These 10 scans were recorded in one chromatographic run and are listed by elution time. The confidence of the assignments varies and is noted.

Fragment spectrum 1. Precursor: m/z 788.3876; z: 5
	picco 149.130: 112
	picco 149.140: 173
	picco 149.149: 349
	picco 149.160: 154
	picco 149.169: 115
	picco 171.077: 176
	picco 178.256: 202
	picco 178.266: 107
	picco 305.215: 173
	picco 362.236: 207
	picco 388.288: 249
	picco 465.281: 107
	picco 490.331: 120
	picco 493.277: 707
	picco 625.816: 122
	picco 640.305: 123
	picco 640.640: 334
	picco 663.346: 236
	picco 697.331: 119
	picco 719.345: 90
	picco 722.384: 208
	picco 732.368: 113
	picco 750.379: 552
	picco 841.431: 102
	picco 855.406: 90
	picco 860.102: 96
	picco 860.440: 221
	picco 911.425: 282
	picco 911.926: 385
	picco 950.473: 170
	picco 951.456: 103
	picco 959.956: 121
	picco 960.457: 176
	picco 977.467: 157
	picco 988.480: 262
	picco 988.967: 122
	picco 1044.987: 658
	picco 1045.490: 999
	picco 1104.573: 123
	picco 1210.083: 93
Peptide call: [TMTpro]-GMP[Oxidation]GSP[Oxidation]GGPGNDGK[TMTpro]P[Oxidation]GPP[Oxidation]GSQGESGRP[Oxidation]GPP[Oxidation]GPSGPR
Chance of being right: 30%
Also possible: none of these, 70%
Labelled peaks: internal P[Oxidation]G 171.077 | whole tag 305.215 | b1 362.236 | a2 465.281 | internal GK[TMTpro] 490.331 | b2 493.277 | y13 2+ 625.816 | y20 3+ 640.305 | b4 663.346 | a5 722.384 | b5-H2O 732.368 | b5 750.379 | y24 3+ 860.102 | y24 3+ isotope 860.440 | y19 2+ 911.425 | y19 2+ isotope 911.926 | y10 950.473 | y20 2+ 959.956 | y20 2+ isotope 960.457 | b8 977.467 | y22 2+ 1044.987 | y22 2+ isotope 1045.490

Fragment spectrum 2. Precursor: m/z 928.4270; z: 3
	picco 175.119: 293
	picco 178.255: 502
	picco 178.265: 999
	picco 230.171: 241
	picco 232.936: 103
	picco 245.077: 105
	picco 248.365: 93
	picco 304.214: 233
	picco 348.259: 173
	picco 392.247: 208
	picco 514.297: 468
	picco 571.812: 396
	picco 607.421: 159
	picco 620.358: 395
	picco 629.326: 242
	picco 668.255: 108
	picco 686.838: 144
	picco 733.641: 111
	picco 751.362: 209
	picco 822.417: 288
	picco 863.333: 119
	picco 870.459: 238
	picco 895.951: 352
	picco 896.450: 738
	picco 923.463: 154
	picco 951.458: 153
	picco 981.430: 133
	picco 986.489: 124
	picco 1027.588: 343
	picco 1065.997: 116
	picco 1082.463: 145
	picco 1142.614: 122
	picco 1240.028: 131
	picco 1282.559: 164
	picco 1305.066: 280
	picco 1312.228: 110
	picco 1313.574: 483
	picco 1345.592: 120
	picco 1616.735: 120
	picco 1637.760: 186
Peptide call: [TMTpro]-SLDSDESEDEDDDYQQ[Deamidated]K[TMTpro]R
Chance of being right: 65%
Also possible: [TMTpro]-SLDSDESEDEDDDYQ[Deamidated]QK[TMTpro]R, 35%
Protein match: 28 kDa heat- and acid-stable phosphoprotein (Pdap1, Q3UHX2); Location: 57-74
Labelled peaks for the leading candidate: y1 175.119 | internal DE 245.077 | y2 2+ 304.214 | b1 392.247 | y5 2+ 514.297 | y6 2+ 571.812 | y2 607.421 | b3 620.358 | y7 2+ 629.326 | y8 2+ 686.838 | y9 2+ 751.362 | b5 822.417 | a6 923.463 | b6 951.458 | y13 2+ 981.430 | y5 1027.588 | y15 2+ 1082.463 | y6 1142.614 | b9 1282.559 | y10 1616.735

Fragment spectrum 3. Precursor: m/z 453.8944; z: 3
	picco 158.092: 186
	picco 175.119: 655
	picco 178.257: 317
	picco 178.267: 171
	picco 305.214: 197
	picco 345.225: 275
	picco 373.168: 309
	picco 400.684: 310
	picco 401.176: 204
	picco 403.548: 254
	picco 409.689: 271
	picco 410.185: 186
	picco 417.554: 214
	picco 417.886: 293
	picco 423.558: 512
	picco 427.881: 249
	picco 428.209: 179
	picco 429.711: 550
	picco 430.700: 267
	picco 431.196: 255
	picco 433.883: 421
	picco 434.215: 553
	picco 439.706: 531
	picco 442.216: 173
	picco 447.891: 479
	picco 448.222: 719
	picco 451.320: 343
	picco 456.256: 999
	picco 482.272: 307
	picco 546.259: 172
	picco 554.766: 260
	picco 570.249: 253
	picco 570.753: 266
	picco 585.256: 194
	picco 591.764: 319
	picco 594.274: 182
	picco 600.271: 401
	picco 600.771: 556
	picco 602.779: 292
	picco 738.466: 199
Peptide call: not identified

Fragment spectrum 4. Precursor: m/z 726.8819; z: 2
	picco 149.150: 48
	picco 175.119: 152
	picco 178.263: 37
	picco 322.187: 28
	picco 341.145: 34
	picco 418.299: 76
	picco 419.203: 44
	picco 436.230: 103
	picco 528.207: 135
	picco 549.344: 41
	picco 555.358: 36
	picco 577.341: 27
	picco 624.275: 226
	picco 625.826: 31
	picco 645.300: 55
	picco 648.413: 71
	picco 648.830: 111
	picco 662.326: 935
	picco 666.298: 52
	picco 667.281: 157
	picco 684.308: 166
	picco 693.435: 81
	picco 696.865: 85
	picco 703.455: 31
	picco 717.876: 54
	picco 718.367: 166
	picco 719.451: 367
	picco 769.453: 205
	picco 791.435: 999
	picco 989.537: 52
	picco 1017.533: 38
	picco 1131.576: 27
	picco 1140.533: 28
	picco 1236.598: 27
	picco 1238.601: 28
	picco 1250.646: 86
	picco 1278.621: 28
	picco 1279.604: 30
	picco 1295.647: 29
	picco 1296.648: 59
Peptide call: [TMTpro]-LHVDPENFR and a sodium ion in place of a proton (+21.982 Da), position not fixed by the fragments
Chance of being right: 90%
Labelled peaks: y1 175.119 | y2 322.187 | internal PEN 341.145 | b1 418.299 | y3-NH3 419.203 | y3 436.230 | b2 555.358 | y5-NH3 645.300 | y5 662.326 | p-H2O 2+ 717.876 | p-NH3 2+ 718.367 | b4 791.435 | a6 989.537 | b6 1017.533 | b7 1131.576

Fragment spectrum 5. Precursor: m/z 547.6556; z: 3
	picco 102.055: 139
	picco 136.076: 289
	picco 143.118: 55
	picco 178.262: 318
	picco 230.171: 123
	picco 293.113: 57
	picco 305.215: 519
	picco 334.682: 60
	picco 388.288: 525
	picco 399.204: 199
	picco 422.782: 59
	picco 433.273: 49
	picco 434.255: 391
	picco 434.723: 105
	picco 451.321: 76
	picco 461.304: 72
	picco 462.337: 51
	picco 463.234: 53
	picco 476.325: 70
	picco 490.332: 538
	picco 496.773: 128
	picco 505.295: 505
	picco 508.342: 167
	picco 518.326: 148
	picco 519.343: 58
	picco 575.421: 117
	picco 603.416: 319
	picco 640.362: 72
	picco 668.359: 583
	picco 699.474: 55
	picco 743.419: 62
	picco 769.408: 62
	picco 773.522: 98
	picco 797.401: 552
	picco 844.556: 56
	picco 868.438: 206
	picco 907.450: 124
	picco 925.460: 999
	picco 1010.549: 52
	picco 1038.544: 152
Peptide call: none found

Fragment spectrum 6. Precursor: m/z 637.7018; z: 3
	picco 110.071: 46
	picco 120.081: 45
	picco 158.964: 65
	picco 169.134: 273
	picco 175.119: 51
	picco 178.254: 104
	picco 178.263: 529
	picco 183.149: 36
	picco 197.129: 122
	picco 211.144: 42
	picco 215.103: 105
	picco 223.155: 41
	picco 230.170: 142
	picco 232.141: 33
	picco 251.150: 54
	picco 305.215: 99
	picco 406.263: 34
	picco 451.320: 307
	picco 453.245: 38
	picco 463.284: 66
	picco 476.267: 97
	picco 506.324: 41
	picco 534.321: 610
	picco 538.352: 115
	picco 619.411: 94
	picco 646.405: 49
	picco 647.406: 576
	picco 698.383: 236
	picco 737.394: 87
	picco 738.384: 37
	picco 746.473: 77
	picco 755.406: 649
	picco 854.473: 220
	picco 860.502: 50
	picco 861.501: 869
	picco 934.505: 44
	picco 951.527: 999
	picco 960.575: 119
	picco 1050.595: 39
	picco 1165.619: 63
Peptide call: [TMTpro]-TGAIVDVPVGE[Dehydrated]ELLGR
Chance of being right: 45%
Also possible: [TMTpro]-TGAIVDVPVGEE[Dehydrated]LLGR, 45%; none of these, 10%
Protein match: ATP synthase F(1) complex subunit alpha, mitochondrial (Atp5f1a, Q03265); Location: 134-149
Labelled peaks for the leading candidate: internal VP-CO 169.134 | y1 175.119 | internal VP 197.129 | internal VD 215.103 | y2 232.141 | whole tag 305.215 | b1 406.263 | b2 463.284 | y9 2+ 476.267 | a3 506.324 | b3 534.321 | a4 619.411 | b4 647.406 | y6 698.383 | y7-H2O 737.394 | y7-NH3 738.384 | b5 746.473 | y7 755.406 | y8 854.473 | b6 861.501 | y9-NH3 934.505 | y9 951.527 | b7 960.575 | y10 1050.595 | y11 1165.619

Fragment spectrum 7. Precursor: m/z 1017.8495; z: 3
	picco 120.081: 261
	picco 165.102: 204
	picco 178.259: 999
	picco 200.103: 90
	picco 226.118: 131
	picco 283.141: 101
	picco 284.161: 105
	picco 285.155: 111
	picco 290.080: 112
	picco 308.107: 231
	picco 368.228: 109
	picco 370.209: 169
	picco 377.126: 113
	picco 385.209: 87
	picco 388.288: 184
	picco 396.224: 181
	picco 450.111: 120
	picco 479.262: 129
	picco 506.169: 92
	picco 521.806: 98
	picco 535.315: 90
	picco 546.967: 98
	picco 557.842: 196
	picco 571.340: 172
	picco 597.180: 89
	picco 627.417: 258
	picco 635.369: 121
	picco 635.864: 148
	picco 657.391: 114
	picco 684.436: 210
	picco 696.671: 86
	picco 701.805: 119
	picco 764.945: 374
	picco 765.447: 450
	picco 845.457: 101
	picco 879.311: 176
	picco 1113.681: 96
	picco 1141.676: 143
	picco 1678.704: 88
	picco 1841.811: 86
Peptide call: FC[Carbamidomethyl]C[Carbamidomethyl]EPAGGLTSLTEPPK[TMTpro]GPGFGVQAGL
Chance of being right: 60%
Also possible: none of these, 40%
Labelled peaks: imm F 120.081 | b2 308.107 | y4-H2O 370.209 | b4 597.180 | y13 2+ 764.945 | y13 2+ isotope 765.447 | y9 845.457 | b8 879.311

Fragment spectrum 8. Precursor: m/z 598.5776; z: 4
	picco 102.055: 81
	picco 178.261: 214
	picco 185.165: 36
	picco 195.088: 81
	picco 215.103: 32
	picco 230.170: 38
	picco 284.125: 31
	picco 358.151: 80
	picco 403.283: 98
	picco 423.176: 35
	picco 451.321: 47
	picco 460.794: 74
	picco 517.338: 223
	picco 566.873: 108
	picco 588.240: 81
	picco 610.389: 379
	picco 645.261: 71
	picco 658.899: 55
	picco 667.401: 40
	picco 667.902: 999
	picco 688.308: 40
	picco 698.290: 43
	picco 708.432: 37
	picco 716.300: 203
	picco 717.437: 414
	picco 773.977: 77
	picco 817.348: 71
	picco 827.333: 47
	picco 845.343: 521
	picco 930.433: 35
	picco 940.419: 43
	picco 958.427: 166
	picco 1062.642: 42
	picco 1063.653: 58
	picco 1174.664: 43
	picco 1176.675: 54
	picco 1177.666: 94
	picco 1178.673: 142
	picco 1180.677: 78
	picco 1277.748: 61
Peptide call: GHYTEGAELVDSVLDVVRK[TMTpro]
Chance of being right: 99%
Mods: a TMTpro tag on K19; Formula: C99[13C]7H172N26[15N]2O34; Order taken from the database: G1-H2, T4-E5, V16-R18
Labelled peaks: imm E 102.055 | b2 195.088 | internal VD 215.103 | b3 358.151 | y4 2+ 403.283 | b8 2+ 423.176 | y1 451.321 | y5 2+ 460.794 | y6 2+ 517.338 | y7 2+ 566.873 | b5 588.240 | y8 2+ 610.389 | b6 645.261 | y9-H2O 2+ 658.899 | y9 2+ 667.902 | a7 688.308 | b7-H2O 698.290 | y10-H2O 2+ 708.432 | b7 716.300 | y10 2+ 717.437 | y11 2+ 773.977 | a8 817.348 | b8-H2O 827.333 | b8 845.343 | a9 930.433 | b9-H2O 940.419 | b9 958.427

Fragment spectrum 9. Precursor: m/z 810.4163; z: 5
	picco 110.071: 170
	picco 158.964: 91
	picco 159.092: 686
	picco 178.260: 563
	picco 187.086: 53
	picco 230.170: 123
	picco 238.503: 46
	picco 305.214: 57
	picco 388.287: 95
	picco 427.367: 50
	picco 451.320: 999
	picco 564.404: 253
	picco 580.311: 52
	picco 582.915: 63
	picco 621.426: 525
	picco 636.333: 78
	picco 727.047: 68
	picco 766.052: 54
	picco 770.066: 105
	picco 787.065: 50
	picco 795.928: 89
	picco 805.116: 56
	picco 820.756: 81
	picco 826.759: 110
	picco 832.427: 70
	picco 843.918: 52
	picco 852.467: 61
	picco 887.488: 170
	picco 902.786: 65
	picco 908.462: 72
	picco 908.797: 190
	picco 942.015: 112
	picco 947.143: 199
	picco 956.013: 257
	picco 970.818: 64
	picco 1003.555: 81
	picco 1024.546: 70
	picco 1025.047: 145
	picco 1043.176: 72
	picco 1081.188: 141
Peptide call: [TMTpro]-NLSQILSDREEIAHHMQSTLDDATDDWGIK[TMTpro] at M+1
Chance of being right: 90%
Mods: a TMTpro tag on the N-terminus and a TMTpro tag on K30; Formula: C161[13C]14H278N44[15N]4O59S; Protein match: Stomatin (Stom, P54116); Location: 159-188; Order taken from the database: N1-A13, Q17-T19, L20-D21, D22-W27
Labelled peaks: imm H 110.071 | imm W 159.092 | whole tag 305.214 | y1 451.320 | y2 564.404 | y3 621.426 | b16 3+ 727.047 | b19 3+ 832.427 | b13 2+ 887.488 | b21 3+ 908.462 | b21 3+ isotope 908.797 | b14 2+ 956.013 | b15 2+ 1024.546 | b15 2+ isotope 1025.047

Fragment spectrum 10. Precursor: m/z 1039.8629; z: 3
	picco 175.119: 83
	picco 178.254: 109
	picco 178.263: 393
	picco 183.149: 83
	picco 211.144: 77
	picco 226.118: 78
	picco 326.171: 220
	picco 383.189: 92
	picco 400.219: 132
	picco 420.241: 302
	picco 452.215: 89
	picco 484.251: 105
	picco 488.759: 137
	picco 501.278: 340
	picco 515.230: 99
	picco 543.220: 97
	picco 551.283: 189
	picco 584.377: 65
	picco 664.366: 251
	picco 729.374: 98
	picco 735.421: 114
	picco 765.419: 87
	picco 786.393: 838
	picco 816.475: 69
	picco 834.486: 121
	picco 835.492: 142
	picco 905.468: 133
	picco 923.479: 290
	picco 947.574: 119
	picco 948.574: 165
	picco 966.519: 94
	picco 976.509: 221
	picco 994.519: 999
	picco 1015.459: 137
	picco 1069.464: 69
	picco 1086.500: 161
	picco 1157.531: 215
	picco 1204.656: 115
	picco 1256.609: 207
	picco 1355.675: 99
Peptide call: [TMTpro]-N[Deamidated]MITGTAPLDGC[Carbamidomethyl]ILVVAANDGPMPQTR
Chance of being right: 99%
Mods: a TMTpro tag on the N-terminus, deamidation on N1 and carbamidomethylation on C12; Formula: C126[13C]7H222N34[15N]2O43S3; Protein match: Elongation factor Tu, mitochondrial (Tufm, Q8BFR5); Location: 136-162; Order taken from the database: G5-T6, P8-L9, D10-L14, N19-D20, P22-M23, P24-T26
Labelled peaks: y1 175.119 | internal PL-CO 183.149 | internal PL 211.144 | internal PQ 226.118 | internal PLD 326.171 | internal PLDG 383.189 | b1 420.241 | y4-NH3 484.251 | y4 501.278 | internal PLDGC[Carbamidomethyl] 543.220 | b2 551.283 | b3 664.366 | y6 729.374 | b4 765.419 | y7 786.393 | b6-H2O 905.468 | b6 923.479 | a7 966.519 | b7-H2O 976.509 | b7 994.519 | y9 1015.459 | y10-NH3 1069.464 | y10 1086.500 | y11 1157.531 | b9 1204.656 | y12 1256.609 | y13 1355.675

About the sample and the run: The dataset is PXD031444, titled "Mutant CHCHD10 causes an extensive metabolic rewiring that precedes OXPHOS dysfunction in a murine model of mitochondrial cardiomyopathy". The sample originates from Mus musculus. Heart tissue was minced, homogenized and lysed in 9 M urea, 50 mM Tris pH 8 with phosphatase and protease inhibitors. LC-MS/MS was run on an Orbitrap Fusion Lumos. The sample: material: heart. Proteins were cut into peptides with trypsin. Recorded with HCD fragmentation (instrument: Orbitrap Fusion Lumos).